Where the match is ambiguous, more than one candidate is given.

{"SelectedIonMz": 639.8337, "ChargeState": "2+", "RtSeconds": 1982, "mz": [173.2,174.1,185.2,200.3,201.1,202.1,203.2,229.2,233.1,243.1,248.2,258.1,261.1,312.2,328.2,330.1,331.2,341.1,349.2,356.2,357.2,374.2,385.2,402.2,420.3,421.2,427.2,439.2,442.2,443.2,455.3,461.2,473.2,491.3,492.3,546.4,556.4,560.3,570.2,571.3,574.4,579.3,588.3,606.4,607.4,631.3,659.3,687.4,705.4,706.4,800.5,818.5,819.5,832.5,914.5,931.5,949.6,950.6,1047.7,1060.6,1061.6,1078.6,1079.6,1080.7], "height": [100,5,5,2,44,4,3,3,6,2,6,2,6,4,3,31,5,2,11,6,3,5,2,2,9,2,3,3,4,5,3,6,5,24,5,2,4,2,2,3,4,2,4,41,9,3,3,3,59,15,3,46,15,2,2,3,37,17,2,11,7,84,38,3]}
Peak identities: 248.2: y2 +TK; 349.2: y3 +T; 420.3: y4 +A; 491.3: y5 +A; 606.4: y6 +D; 705.4: y7 +V; 818.5: y8 +L; 949.6: y9 +M; 1078.6: y10 +E; 201.1: b2 +TV; 330.1: b3 +E; 461.2: b4 +M; 574.4: b5 +L; 402.2: y4-H2O; 473.2: y5-H2O; 588.3: y6-H2O; 687.4: y7-H2O; 800.5: y8-H2O; 931.5: y9-H2O; 1060.6: y10-H2O; 312.2: b3-H2O; 443.2: b4-H2O; 556.4: b5-H2O; 173.2: a2; 546.4: a5; 421.2: y4 M+1; 492.3: y5 M+1; 607.4: y6 M+1; 706.4: y7 M+1; 819.5: y8 M+1; 950.6: y9 M+1; 1079.6: y10 M+1
Interpretation: TVEMLVDAATTK
Reliability: 99%
PTMs: none | Calculated monoisotopic mass: 1277.6537 Da | Share of listed intensity explained: 86% | Bond coverage: 9 of 11 | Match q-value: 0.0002 | Measured neutral mass: 1277.653 Da

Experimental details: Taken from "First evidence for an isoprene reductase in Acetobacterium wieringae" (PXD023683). Digestion of the proteins employed trypsin. Instrument: Orbitrap Fusion Lumos (fragmentation by HCD). Expect fragment mass errors of up to 0.5 m/z.